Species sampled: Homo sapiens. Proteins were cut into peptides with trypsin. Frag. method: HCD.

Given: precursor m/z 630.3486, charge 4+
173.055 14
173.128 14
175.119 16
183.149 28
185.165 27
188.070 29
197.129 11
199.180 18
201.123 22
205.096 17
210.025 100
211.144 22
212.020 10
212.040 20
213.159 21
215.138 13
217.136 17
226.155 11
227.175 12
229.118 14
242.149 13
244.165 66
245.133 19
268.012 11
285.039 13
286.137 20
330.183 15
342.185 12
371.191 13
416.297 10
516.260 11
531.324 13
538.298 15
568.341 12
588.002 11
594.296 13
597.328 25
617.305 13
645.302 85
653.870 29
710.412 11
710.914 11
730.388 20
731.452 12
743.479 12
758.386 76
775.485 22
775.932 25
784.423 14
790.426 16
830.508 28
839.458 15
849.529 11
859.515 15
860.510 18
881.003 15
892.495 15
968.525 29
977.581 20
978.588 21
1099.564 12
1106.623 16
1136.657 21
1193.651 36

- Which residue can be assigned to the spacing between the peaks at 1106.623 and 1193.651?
  Subtraction gives 87.028, which matches the residue mass of serine (S) (87.032).

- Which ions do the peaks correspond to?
  175.119 (y1 +R), 416.297 (y3 +KL), 531.324 (y4 +D), 743.479 (y6 +LV), 830.508 (y7 +S), 977.581 (y8 +F), 1106.623 (y9 +E), 1193.651 (y10 +S), 597.328 (y10^2+), 653.870 (y11^2+ +L), 710.412 (y12^2+ +L), 775.932 (y13^2+ +M), 881.003 (y15^2+ +PL), 516.260 (b4), 645.302 (b5 +E), 758.386 (b6 +L), 968.525 (b8 +PL), 1099.564 (b9 +M), 617.305 (a5), 730.388 (a6), 342.185 (int(PLM)), 710.914 (y12^2+ iso1), 978.588 (y8 iso1)

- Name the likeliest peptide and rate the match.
  RVMEELPLMLLSEFSLVDKLR, firm

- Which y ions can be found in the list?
  y1, y3, y4, y6, y7, y8, y9, y10, y11, y12, y13 and y15.

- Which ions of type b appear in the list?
  b4, b5, b6, b8 and b9.

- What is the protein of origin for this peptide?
  E3 ubiquitin-protein ligase RNF213 (RNF213, Q63HN8), residues 1759 to 1779.